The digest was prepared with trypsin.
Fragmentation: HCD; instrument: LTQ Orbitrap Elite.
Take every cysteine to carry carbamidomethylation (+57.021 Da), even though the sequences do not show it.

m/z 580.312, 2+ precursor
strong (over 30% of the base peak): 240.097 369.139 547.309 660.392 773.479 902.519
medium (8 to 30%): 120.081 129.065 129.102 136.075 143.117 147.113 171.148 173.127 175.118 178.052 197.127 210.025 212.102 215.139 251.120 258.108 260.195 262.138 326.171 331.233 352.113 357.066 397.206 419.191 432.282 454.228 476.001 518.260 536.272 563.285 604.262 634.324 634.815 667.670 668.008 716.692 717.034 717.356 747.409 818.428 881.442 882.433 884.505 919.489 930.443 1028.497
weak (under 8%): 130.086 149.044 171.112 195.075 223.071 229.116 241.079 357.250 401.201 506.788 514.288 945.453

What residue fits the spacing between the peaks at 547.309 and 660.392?
Gap: 113.083 | Match: leucine or isoleucine (L/I) | Residue mass: 113.084

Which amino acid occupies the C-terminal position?
K (lysine).

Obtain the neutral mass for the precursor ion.
(m/z − 1.00728) × 2 = 1158.609 Da.

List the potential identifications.
#1 EQEILDTALK (0.99)

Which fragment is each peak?
y1-H2O 129.10
y1-NH3 130.09
y1 147.11
internal-LD 229.12
b2-H2O 240.10
b2-NH3 241.08
b2 258.11
y2 260.20
y3 331.23
b3-H2O 369.14
internal-LDTA 401.20
y4 432.28
y9-H2O^2 506.79
y5 547.31
y6 660.39
y7 773.48
y8-H2O 884.51
y8 902.52
Probable second peptide in the scan: EITALAPSTMK (2+, m/z 581.31): y5 563.29, y6 634.32, y7 747.41, y9 919.49